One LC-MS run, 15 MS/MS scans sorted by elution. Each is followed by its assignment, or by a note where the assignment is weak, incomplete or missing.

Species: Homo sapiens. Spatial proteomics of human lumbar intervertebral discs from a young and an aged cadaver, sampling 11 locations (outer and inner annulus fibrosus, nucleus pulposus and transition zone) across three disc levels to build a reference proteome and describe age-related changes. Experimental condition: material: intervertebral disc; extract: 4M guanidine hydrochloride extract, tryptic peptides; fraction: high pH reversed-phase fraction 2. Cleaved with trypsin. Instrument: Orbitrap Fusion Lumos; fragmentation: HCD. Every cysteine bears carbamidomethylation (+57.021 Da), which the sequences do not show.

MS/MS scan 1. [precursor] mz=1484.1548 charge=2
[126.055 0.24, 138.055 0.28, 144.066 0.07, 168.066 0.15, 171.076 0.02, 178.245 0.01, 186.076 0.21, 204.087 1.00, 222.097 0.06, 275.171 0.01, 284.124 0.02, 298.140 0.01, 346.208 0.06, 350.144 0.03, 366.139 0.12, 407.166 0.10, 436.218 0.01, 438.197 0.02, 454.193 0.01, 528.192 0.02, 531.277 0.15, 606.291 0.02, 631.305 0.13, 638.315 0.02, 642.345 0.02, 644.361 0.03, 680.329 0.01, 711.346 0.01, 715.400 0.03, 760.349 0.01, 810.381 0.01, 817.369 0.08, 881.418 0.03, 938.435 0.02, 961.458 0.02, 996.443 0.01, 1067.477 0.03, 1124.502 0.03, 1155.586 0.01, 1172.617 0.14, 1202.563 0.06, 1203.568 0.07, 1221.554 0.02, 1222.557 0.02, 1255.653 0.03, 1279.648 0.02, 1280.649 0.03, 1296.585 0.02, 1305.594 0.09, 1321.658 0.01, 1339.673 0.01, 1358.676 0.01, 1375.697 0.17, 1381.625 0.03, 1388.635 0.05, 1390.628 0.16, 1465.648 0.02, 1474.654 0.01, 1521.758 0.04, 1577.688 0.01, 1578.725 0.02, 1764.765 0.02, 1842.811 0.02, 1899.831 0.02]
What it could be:
1) NETLALPAESK plus an N-glycan near 1794 Da; its composition is open, taking the precursor as the M+1 isotope peak - 0.90
Peak annotations: {"HexNAc fragment oxonium": 138.055, "HexNAc fragment oxonium": 144.066, "HexNAc-2H2O oxonium": 168.066, "HexNAc-H2O oxonium": 186.076, "HexNAc oxonium": 204.087, "internal-PAE": 298.140, "HexHexNAc oxonium": 366.139, "Hex2HexNAc oxonium": 528.192, "y5": 531.277, "b6": 642.345, "y6": 644.361, "y7": 715.400, "Y0": 1172.617, "Y1": 1375.697, "Y1+Fuc": 1521.758}

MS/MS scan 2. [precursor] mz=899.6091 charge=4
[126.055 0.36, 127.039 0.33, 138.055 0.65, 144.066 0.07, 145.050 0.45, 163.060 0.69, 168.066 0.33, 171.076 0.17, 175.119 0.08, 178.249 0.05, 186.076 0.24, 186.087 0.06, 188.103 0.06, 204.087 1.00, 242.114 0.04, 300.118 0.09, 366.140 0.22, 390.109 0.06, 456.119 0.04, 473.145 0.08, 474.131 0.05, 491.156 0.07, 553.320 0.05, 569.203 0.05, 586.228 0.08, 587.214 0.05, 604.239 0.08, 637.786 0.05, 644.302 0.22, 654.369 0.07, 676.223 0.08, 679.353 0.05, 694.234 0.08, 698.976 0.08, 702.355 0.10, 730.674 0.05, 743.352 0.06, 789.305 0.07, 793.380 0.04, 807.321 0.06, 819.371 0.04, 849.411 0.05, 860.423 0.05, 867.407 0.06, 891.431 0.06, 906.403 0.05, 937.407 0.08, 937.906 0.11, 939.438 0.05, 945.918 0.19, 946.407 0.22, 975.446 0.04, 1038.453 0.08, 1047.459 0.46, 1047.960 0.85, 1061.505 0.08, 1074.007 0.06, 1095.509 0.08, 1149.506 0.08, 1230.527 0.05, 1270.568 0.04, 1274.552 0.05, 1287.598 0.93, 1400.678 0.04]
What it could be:
1) CNDTIPEDYETHQLR plus an N-glycan near 1703 Da; its composition is open, taking the precursor as the M+2 isotope peak - 0.90
Peak annotations: {"HexNAc fragment oxonium": 138.055, "HexNAc fragment oxonium": 144.066, "HexNAc-2H2O oxonium": 168.066, "y1": 175.119, "HexNAc-H2O oxonium": 186.076, "HexNAc oxonium": 204.087, "HexHexNAc oxonium": 366.140, "b3": 390.109, "b4-H2O": 473.145, "b4-NH3": 474.131, "b4": 491.156, "y4": 553.320, "b5-H2O": 586.228, "b5-NH3": 587.214, "b5": 604.239, "y10^2+": 644.302, "y5": 654.369, "Y0^2+": 945.918, "Y1^2+": 1047.459, "Y1^2+ isotope": 1047.960, "y8": 1061.505, "y10-NH3": 1270.568, "y10": 1287.598, "y11": 1400.678}

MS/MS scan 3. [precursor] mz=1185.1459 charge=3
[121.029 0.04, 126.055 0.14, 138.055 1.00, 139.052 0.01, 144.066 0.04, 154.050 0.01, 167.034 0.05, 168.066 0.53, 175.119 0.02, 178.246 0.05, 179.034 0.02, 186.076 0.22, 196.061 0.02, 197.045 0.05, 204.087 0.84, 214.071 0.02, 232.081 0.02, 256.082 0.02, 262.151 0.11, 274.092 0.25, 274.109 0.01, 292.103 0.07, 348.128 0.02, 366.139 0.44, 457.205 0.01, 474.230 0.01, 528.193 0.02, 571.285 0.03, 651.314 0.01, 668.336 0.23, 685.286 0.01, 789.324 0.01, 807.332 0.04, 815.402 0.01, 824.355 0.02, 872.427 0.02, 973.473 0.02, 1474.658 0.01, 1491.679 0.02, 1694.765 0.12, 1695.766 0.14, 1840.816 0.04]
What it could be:
1) FEN[Glycan:HexNAc4Hex5Fuc1NeuAc1]QTGFPPPDSR picked at isotope +2 - 0.90
Mods: an N-glycan of composition HexNAc4Hex5Fuc1NeuAc1 on N3 | Intensity explained: 89% | Source protein: Versican core protein (VCAN, P13611) | Residues: 328-340
Peak annotations: {"HexNAc fragment oxonium": 138.055, "HexNAc fragment oxonium": 144.066, "HexNAc-2H2O oxonium": 168.066, "y1": 175.119, "HexNAc-H2O oxonium": 186.076, "HexNAc oxonium": 204.087, "y2": 262.151, "NeuAc-H2O oxonium": 274.092, "NeuAc oxonium": 292.103, "HexHexNAc oxonium": 366.139, "y4-NH3": 457.205, "y4": 474.230, "Hex2HexNAc oxonium": 528.193, "y5": 571.285, "y6-NH3": 651.314, "y6": 668.336, "b7-NH3": 807.332, "y7": 815.402, "b7": 824.355, "y8": 872.427, "y9": 973.473, "Y0": 1491.679, "Y1": 1694.765, "Y1 isotope": 1695.766, "Y1+Fuc": 1840.816}

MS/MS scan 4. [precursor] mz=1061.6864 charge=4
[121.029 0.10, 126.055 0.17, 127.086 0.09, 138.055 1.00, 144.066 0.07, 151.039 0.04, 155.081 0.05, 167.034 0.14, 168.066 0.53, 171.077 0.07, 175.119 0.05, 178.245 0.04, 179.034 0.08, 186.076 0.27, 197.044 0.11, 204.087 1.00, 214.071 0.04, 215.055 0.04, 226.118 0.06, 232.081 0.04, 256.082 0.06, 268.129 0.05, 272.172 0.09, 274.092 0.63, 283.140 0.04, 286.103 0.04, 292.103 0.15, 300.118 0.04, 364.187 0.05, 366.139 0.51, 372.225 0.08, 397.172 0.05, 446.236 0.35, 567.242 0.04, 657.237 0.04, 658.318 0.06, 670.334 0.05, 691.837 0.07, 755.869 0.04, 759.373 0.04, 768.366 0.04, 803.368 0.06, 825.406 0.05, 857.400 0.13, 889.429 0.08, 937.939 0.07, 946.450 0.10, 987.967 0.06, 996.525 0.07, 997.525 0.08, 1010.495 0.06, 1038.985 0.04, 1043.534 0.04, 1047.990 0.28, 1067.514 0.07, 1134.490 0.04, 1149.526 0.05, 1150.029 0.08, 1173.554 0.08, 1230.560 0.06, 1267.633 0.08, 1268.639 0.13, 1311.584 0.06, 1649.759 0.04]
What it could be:
1) TVYVHANQTGYPDPSSR carrying about 2352 Da of N-glycan of unsettled composition - 0.90
Peak annotations: {"HexNAc fragment oxonium": 138.055, "HexNAc fragment oxonium": 144.066, "HexNAc-2H2O oxonium": 168.066, "y1": 175.119, "HexNAc-H2O oxonium": 186.076, "HexNAc oxonium": 204.087, "NeuAc-H2O oxonium": 274.092, "NeuAc oxonium": 292.103, "internal-DPS": 300.118, "b3": 364.187, "HexHexNAc oxonium": 366.139, "internal-PDPS": 397.172, "y4": 446.236, "HexHexNAcNeuAc oxonium": 657.237, "y6": 658.318, "y14-H2O^2+": 755.869, "b7-NH3": 768.366, "y7-H2O": 803.368, "Y0^2+": 946.450, "Y1^2+": 1047.990, "Y2^2+": 1149.526, "Y2^2+ isotope": 1150.029, "Y3^2+": 1230.560, "Y4^2+": 1311.584}

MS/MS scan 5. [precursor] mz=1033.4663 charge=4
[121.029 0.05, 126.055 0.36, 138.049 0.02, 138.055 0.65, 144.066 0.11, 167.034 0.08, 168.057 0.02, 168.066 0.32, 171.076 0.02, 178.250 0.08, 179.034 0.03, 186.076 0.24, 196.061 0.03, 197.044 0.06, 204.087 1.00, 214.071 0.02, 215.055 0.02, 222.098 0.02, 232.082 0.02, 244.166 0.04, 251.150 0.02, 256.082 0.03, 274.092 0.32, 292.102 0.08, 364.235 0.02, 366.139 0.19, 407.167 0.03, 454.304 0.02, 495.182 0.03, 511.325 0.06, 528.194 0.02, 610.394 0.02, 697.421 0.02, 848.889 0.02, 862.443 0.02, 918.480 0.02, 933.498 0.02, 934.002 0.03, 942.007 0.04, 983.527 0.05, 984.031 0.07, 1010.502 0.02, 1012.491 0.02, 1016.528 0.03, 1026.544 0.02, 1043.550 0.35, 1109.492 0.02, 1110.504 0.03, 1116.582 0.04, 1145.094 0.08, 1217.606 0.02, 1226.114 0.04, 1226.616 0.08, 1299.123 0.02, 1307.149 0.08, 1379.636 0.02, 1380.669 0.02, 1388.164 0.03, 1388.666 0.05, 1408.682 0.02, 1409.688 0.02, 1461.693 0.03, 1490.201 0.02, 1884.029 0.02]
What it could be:
1) LHINHNNLTESVGPLPK, glycosylated (about 2247 Da of glycan, composition uncertain), taking the precursor as the M+1 isotope peak - 0.90
Peak annotations: {"HexNAc fragment oxonium": 138.055, "HexNAc fragment oxonium": 144.066, "HexNAc-2H2O oxonium": 168.066, "HexNAc-H2O oxonium": 186.076, "HexNAc oxonium": 204.087, "y2": 244.166, "b2": 251.150, "NeuAc-H2O oxonium": 274.092, "NeuAc oxonium": 292.102, "b3": 364.235, "HexHexNAc oxonium": 366.139, "y4": 454.304, "y5": 511.325, "Hex2HexNAc oxonium": 528.194, "y6": 610.394, "y7": 697.421, "Y0^2+": 942.007, "Y1^2+": 1043.550, "Y1+Fuc^2+": 1116.582, "Y2^2+": 1145.094, "Y3^2+": 1226.114, "Y3^2+ isotope": 1226.616, "Y4^2+": 1307.149, "Y5^2+": 1388.164, "Y5^2+ isotope": 1388.666}

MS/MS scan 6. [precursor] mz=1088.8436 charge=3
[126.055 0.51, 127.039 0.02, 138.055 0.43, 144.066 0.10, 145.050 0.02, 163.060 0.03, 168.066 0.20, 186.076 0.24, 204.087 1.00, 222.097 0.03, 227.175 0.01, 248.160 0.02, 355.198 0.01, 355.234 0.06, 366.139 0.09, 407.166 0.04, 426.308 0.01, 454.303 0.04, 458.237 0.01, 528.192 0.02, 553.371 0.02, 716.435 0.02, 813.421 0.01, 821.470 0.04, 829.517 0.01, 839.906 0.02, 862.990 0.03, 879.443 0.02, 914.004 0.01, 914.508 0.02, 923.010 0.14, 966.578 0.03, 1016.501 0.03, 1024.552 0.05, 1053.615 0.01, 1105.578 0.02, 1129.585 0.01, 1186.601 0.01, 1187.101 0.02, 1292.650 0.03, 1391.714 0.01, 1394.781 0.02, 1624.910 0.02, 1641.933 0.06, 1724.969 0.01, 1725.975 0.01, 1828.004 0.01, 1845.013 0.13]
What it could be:
1) LLQVVYLHSNN[Glycan:HexNAc4Hex5]ITK - 0.90
Mods: an N-glycan of composition HexNAc4Hex5 on N11 | Error: +0.7 ppm | Intensity explained: 76% | Source protein: Biglycan (BGN, P21810) | Residues: 301-314
Peak annotations: {"HexNAc fragment oxonium": 138.055, "HexNAc fragment oxonium": 144.066, "HexNAc-2H2O oxonium": 168.066, "HexNAc-H2O oxonium": 186.076, "HexNAc oxonium": 204.087, "b2": 227.175, "y2": 248.160, "b3": 355.234, "HexHexNAc oxonium": 366.139, "a4": 426.308, "b4": 454.303, "Hex2HexNAc oxonium": 528.192, "b5": 553.371, "b6": 716.435, "y7": 813.421, "Y0^2+": 821.470, "b7": 829.517, "Y1^2+": 923.010, "b8": 966.578, "Y2^2+": 1024.552, "b9": 1053.615, "Y3^2+": 1105.578, "Y4^2+": 1186.601, "Y4^2+ isotope": 1187.101, "b12": 1394.781, "Y0": 1641.933, "Y1": 1845.013}

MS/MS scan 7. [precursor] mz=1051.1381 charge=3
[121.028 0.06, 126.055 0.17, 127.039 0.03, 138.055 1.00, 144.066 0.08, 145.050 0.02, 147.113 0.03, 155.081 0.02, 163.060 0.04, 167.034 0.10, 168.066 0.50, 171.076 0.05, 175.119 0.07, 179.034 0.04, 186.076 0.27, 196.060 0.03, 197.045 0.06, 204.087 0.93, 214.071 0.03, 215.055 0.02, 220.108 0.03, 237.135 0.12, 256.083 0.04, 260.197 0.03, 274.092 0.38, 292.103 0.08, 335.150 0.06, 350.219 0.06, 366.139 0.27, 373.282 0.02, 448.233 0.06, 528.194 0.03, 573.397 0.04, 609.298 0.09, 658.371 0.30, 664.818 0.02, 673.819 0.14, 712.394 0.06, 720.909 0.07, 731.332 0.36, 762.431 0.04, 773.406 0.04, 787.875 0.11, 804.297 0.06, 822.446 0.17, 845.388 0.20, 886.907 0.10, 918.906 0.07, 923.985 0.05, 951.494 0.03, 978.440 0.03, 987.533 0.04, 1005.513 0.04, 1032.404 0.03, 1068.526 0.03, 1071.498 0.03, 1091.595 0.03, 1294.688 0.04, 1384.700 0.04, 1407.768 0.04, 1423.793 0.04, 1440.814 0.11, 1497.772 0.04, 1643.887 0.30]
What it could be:
1) VHIN[Glycan:HexNAc3Hex5NeuAc1]TTSDSILLK - 0.90
Mods: an N-glycan of composition HexNAc3Hex5NeuAc1 on N4 | Error: -1.1 ppm | Intensity explained: 61% | Source protein: Target of Nesh-SH3 (ABI3BP, Q7Z7G0) | Residues: 34-46
Peak annotations: {"HexNAc fragment oxonium": 138.055, "HexNAc fragment oxonium": 144.066, "y1": 147.113, "HexNAc-2H2O oxonium": 168.066, "HexNAc-H2O oxonium": 186.076, "HexNAc oxonium": 204.087, "b2": 237.135, "y2": 260.197, "NeuAc-H2O oxonium": 274.092, "NeuAc oxonium": 292.103, "b3": 350.219, "HexHexNAc oxonium": 366.139, "y3": 373.282, "Hex2HexNAc oxonium": 528.194, "y5": 573.397, "Y0^2+": 720.909, "Y1^2+": 822.446, "Y2^2+": 923.985, "b10": 1068.526, "y10": 1091.595, "Y0": 1440.814, "Y1": 1643.887}

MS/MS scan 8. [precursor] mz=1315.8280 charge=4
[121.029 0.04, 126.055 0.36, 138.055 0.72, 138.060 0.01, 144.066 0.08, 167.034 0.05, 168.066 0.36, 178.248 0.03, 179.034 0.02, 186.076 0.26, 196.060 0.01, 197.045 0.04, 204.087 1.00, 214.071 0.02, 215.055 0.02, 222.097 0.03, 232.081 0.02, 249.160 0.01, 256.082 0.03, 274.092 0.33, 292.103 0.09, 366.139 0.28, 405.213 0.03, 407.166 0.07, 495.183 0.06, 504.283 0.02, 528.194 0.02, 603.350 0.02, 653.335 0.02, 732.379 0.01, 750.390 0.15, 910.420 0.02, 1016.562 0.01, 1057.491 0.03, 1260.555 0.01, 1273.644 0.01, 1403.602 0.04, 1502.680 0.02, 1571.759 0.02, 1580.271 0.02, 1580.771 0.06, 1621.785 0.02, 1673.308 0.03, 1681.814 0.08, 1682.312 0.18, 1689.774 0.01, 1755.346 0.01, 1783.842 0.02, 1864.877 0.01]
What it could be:
1) YIQVVYLHNNNISVVGSSDFCPPGHNTK, glycosylated (about 2101 Da of glycan, composition uncertain) - 0.90
Peak annotations: {"HexNAc fragment oxonium": 138.055, "HexNAc fragment oxonium": 144.066, "HexNAc-2H2O oxonium": 168.066, "HexNAc-H2O oxonium": 186.076, "HexNAc oxonium": 204.087, "a2": 249.160, "NeuAc-H2O oxonium": 274.092, "NeuAc oxonium": 292.103, "HexHexNAc oxonium": 366.139, "b3": 405.213, "b4": 504.283, "Hex2HexNAc oxonium": 528.194, "b5": 603.350, "y6": 653.335, "y7-H2O": 732.379, "y7": 750.390, "y8": 910.420, "b8": 1016.562, "y9": 1057.491, "y13": 1403.602, "y14": 1502.680, "Y0^2+": 1580.271, "Y0^2+ isotope": 1580.771, "Y1^2+": 1681.814, "Y1^2+ isotope": 1682.312, "y17-H2O": 1783.842}

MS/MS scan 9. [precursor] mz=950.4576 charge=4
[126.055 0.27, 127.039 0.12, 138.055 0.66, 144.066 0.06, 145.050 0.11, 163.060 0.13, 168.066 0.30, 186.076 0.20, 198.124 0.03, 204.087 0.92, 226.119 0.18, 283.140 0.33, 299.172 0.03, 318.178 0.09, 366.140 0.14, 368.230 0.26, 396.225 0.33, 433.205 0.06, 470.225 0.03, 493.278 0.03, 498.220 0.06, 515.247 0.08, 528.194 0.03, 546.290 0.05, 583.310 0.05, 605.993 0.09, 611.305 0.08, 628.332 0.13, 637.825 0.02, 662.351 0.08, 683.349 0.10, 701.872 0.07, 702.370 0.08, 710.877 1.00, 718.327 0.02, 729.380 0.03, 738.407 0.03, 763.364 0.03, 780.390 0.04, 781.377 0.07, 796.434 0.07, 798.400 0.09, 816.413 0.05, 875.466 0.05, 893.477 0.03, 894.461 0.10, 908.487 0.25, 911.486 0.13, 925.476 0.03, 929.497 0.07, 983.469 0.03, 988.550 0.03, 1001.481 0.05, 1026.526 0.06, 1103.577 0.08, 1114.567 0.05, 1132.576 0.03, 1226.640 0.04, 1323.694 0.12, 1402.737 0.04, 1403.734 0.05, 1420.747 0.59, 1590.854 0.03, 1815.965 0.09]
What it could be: unassigned

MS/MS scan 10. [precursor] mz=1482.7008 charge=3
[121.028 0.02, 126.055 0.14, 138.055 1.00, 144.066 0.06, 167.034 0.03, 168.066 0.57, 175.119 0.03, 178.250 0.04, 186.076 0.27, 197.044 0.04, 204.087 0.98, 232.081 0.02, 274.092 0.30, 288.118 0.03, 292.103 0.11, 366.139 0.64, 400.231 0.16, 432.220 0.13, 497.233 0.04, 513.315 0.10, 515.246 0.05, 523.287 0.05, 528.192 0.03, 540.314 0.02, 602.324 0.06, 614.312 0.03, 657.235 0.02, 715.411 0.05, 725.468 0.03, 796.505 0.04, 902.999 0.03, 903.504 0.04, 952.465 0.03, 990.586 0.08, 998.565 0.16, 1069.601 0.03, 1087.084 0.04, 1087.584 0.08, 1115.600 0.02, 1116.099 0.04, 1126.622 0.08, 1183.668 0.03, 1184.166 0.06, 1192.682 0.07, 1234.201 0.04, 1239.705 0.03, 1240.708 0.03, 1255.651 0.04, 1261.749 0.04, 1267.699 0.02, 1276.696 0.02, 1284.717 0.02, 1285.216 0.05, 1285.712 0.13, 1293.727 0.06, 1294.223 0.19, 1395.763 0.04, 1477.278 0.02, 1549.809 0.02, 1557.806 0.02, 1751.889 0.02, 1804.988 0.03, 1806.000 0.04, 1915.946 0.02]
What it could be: none found

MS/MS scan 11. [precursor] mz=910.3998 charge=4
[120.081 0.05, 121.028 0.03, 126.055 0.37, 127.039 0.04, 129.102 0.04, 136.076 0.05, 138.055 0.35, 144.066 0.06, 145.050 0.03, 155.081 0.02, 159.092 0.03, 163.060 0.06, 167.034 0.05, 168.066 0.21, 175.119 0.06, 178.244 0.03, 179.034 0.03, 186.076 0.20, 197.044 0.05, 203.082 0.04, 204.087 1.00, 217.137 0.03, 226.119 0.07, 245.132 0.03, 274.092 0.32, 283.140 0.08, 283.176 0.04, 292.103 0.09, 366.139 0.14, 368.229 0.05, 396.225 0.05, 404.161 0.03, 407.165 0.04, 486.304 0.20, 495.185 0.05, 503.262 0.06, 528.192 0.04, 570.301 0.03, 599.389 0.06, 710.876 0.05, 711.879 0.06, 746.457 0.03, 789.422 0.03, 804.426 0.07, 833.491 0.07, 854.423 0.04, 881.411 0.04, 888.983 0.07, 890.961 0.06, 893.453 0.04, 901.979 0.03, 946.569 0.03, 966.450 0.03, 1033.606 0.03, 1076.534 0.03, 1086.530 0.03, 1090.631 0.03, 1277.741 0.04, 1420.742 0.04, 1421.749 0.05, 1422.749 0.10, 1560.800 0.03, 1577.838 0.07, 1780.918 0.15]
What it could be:
1) MIENGSLSFLPTLR plus an N-glycan near 2061 Da; its composition is open - 0.90
Peak annotations: {"imm. F": 120.081, "HexNAc fragment oxonium": 138.055, "HexNAc fragment oxonium": 144.066, "HexNAc-2H2O oxonium": 168.066, "y1": 175.119, "HexNAc-H2O oxonium": 186.076, "HexNAc oxonium": 204.087, "a2": 217.137, "b2": 245.132, "HexHexNAc oxonium": 366.139, "y4": 486.304, "Hex2HexNAc oxonium": 528.192, "y5": 599.389, "y6": 746.457, "Y0^2+": 789.422, "y7": 833.491, "Y1^2+": 890.961, "y8": 946.569, "y9": 1033.606, "y10": 1090.631, "Y0": 1577.838, "Y1": 1780.918}

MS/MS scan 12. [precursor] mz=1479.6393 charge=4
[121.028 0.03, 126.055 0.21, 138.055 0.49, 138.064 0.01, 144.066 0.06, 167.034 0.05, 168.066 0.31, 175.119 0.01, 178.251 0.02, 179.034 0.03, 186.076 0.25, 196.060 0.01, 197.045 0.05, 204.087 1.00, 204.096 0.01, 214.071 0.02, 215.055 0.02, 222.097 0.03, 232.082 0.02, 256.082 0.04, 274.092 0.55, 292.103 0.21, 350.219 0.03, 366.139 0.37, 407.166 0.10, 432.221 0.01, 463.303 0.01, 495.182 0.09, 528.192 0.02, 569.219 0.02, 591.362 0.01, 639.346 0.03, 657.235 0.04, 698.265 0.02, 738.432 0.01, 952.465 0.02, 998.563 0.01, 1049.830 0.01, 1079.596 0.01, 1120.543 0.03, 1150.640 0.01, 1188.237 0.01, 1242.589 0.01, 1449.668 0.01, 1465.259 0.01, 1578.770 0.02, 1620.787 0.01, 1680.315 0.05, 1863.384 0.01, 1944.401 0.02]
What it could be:
1) VIHLQFNNIASITDDTFCKANDTSYIR carrying about 2758 Da of N-glycan of unsettled composition, taking the precursor as the M+1 isotope peak - 0.90
Peak annotations: {"HexNAc fragment oxonium": 138.055, "HexNAc fragment oxonium": 144.066, "HexNAc-2H2O oxonium": 168.066, "y1": 175.119, "HexNAc-H2O oxonium": 186.076, "HexNAc oxonium": 204.087, "NeuAc-H2O oxonium": 274.092, "NeuAc oxonium": 292.103, "b3": 350.219, "HexHexNAc oxonium": 366.139, "b4": 463.303, "Hex2HexNAc oxonium": 528.192, "b5": 591.362, "y5": 639.346, "HexHexNAcNeuAc oxonium": 657.235, "b6": 738.432, "b9": 1079.596, "Y1^3+": 1120.543, "b10": 1150.640, "Y2^3+": 1188.237, "Y0^2+": 1578.770, "Y1^2+": 1680.315}

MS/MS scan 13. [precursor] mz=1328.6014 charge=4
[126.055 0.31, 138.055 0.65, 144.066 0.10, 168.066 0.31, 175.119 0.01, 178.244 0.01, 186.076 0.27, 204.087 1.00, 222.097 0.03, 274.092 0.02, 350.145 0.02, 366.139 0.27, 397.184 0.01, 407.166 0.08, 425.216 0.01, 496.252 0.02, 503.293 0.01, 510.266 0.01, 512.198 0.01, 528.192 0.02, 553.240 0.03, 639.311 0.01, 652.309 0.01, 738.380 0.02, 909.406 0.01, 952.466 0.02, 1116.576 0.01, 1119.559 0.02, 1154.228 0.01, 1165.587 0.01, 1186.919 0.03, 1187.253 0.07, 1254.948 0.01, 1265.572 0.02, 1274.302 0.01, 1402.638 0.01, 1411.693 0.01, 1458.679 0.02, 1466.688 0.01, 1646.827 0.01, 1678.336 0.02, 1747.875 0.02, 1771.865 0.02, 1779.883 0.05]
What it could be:
1) VPNNALEGLENLTALYLQHNEIQEVGSSM[Oxidation]R carrying about 1956 Da of N-glycan of unsettled composition - 0.90
Peak annotations: {"HexNAc fragment oxonium": 138.055, "HexNAc fragment oxonium": 144.066, "HexNAc-2H2O oxonium": 168.066, "y1": 175.119, "HexNAc-H2O oxonium": 186.076, "HexNAc oxonium": 204.087, "HexHexNAc oxonium": 366.139, "internal-PNNA": 397.184, "b4": 425.216, "b5": 496.252, "internal-PNNAL": 510.266, "HexHexNAcFuc oxonium": 512.198, "Hex2HexNAc oxonium": 528.192, "y5": 553.240, "internal-PNNALE": 639.311, "y6": 652.309, "b7": 738.380, "y8": 909.406, "Y1^3+": 1186.919, "Y1^3+ isotope": 1187.253, "y11": 1265.572, "y12": 1402.638, "Y0^2+": 1678.336, "Y1^2+": 1779.883}

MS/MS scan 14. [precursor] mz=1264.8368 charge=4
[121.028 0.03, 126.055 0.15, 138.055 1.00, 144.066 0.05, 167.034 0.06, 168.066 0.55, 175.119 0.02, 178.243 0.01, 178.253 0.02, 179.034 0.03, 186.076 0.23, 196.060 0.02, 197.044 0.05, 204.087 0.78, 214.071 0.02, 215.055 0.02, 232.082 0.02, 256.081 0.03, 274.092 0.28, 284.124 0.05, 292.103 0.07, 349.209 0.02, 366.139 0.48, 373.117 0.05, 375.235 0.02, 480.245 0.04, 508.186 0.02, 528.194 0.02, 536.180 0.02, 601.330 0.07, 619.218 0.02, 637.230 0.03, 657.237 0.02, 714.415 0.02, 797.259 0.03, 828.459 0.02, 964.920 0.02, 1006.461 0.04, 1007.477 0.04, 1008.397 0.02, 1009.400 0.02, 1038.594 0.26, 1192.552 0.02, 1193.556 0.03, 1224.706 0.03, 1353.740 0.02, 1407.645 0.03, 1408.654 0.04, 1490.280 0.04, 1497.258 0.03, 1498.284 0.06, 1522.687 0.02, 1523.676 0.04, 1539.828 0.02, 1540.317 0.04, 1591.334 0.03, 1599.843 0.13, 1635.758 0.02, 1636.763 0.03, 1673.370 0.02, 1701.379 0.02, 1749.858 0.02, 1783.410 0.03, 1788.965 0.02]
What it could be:
1) LNNLTFLYLDHNALESVPLNLPESLR with an N-glycan of about 2061 Da, composition not settled - 0.90
Peak annotations: {"HexNAc fragment oxonium": 138.055, "HexNAc fragment oxonium": 144.066, "HexNAc-2H2O oxonium": 168.066, "y1": 175.119, "HexNAc-H2O oxonium": 186.076, "HexNAc oxonium": 204.087, "HexHexNAc oxonium": 366.139, "y3": 375.235, "Hex2HexNAc oxonium": 528.194, "y5": 601.330, "y6": 714.415, "y7": 828.459, "y9": 1038.594, "y11": 1224.706, "y12": 1353.740, "Y1^2+": 1599.843, "Y2^2+": 1701.379, "y16": 1788.965}

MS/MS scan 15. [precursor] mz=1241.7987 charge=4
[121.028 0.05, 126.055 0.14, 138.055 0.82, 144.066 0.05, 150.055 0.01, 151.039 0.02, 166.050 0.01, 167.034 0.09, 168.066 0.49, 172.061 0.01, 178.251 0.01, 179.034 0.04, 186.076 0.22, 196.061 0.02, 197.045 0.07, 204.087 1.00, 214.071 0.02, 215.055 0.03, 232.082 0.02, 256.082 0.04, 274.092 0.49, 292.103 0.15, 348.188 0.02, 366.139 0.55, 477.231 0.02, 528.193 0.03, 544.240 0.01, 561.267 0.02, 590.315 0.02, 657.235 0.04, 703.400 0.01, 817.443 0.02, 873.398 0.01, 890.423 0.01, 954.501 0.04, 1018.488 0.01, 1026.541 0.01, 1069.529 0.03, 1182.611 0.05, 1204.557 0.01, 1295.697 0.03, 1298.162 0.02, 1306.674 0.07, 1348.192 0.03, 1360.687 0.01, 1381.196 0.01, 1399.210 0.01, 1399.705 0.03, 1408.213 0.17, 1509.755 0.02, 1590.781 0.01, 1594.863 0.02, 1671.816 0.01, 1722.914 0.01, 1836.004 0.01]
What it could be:
1) AFENVTDLQWLILDHNLLENSK carrying about 2352 Da of N-glycan of unsettled composition - 0.90
Peak annotations: {"HexNAc fragment oxonium": 138.055, "HexNAc fragment oxonium": 144.066, "HexNAc-2H2O oxonium": 168.066, "HexNAc-H2O oxonium": 186.076, "HexNAc oxonium": 204.087, "NeuAc-H2O oxonium": 274.092, "NeuAc oxonium": 292.103, "y3": 348.188, "HexHexNAc oxonium": 366.139, "y4": 477.231, "Hex2HexNAc oxonium": 528.193, "b5-NH3": 544.240, "b5": 561.267, "y5": 590.315, "HexHexNAcNeuAc oxonium": 657.235, "y6": 703.400, "y7": 817.443, "b8-NH3": 873.398, "b8": 890.423, "y8": 954.501, "b9": 1018.488, "y17^2+": 1026.541, "y9": 1069.529, "y10": 1182.611, "b10": 1204.557, "y11": 1295.697, "Y0^2+": 1306.674, "Y1^2+": 1408.213, "Y2^2+": 1509.755, "Y3^2+": 1590.781, "y13": 1594.863, "Y4^2+": 1671.816, "y14": 1722.914, "y15": 1836.004}